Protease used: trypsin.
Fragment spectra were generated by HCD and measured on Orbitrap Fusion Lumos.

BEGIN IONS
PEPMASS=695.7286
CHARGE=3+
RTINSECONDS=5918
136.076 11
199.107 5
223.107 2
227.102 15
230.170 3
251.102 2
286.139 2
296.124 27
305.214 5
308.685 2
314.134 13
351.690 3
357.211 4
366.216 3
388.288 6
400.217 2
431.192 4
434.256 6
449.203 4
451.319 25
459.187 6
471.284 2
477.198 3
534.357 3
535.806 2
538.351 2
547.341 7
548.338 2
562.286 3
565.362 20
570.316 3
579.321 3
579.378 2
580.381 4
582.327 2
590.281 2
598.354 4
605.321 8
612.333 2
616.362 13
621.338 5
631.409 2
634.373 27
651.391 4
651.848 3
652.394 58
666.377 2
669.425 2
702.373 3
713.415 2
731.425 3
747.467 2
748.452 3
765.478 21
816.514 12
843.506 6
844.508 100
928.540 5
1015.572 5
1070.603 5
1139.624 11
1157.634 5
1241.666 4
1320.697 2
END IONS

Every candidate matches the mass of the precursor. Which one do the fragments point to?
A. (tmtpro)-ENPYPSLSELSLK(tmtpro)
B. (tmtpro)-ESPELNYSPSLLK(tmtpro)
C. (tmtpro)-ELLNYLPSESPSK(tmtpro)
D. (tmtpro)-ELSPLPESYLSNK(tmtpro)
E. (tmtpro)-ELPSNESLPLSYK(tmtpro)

Answer D: (tmtpro)-ELSPLPESYLSNK(tmtpro). Count of matched b and y ions: 3 for A, 2 for B, 4 for C, 16 for D and 4 for E.

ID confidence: 99%
Interpreted peaks:
* 451.319 = y1
* 565.362 = y2
* 652.394 = y3
* 765.478 = y4
* 928.540 = y5
* 1015.572 = y6
* 1241.666 = y8
* 621.338 = y8 2+
* 434.256 = b1
* 547.341 = b2
* 634.373 = b3
* 731.425 = b4
* 844.508 = b5
* 1070.603 = b7
* 1157.634 = b8
* 1320.697 = b9
* 548.338 = y2-NH3
* 747.467 = y4-H2O
* 748.452 = y4-NH3
* 612.333 = y8-H2O 2+
* 616.362 = b3-H2O
* 713.415 = b4-H2O
* 1139.624 = b8-H2O
* 816.514 = a5
* 199.107 = internal-PE-CO
* 223.107 = internal-SY-CO
* 227.102 = internal-PE
* 251.102 = internal-SY
* 296.124 = internal-PES-H2O
* 314.134 = internal-PES
* 477.198 = internal-PESY
* 590.281 = internal-PESYL
* 136.076 = imm(Y)
* 305.214 = cleaved tag